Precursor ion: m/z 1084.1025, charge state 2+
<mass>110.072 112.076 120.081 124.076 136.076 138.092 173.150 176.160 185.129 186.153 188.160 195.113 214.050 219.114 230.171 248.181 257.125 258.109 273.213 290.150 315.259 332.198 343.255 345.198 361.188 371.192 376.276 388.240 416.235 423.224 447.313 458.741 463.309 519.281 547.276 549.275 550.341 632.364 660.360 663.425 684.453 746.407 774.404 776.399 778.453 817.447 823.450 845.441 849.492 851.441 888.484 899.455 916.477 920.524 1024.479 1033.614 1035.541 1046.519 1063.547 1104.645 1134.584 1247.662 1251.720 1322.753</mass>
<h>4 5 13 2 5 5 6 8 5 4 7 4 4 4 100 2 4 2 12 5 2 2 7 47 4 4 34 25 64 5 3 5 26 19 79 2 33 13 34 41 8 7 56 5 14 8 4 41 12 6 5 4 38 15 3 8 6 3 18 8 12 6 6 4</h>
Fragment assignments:
230.171  tag ion
547.276  b3
416.235  b2
774.404  b5
345.198  b1
663.425  y4
845.441  b6
916.477  b7
660.360  b4
376.276  y1
550.341  y3
463.309  y2
388.240  a2
519.281  a3
1063.547  b8
920.524  y7
778.453  y5
632.364  a4
120.081  imm F
849.492  y6
1134.584  b9
1033.614  y8
817.447  a6
1104.645  y9
746.407  a5
1251.720  y10
1247.662  b10
185.129  internal AL
290.150  internal AAF
888.484  a7
899.455  b7-NH3
219.114  internal AF
1322.753  y11
361.188  internal AAFA
257.125  internal NAA
371.192  internal LAAD
1046.519  b8-NH3
332.198  internal FAL
258.109  internal AAD
First choice: (tmt)-DAMLNAAFALAADISSK(tmt), 99%
Modified residues: a TMT 6/10/11-plex tag on the N-terminus and a TMT 6/10/11-plex tag on K17
Molecular formula: C90[13C]8H161N21[15N]2O29S
Share of listed intensity explained: 87%
Backbone bonds with an ion: 16 of 16
Organism: Mus musculus
Residues the ladder does not order: none

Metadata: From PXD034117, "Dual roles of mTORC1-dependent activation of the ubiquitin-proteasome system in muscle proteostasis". This sample is of Mus musculus origin. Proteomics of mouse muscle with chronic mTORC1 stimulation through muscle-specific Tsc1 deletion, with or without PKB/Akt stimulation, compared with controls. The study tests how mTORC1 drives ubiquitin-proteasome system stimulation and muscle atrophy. Recorded for this sample: material: skeletal muscle. Protease for the digest: trypsin. The spectra were recorded on Q Exactive HF.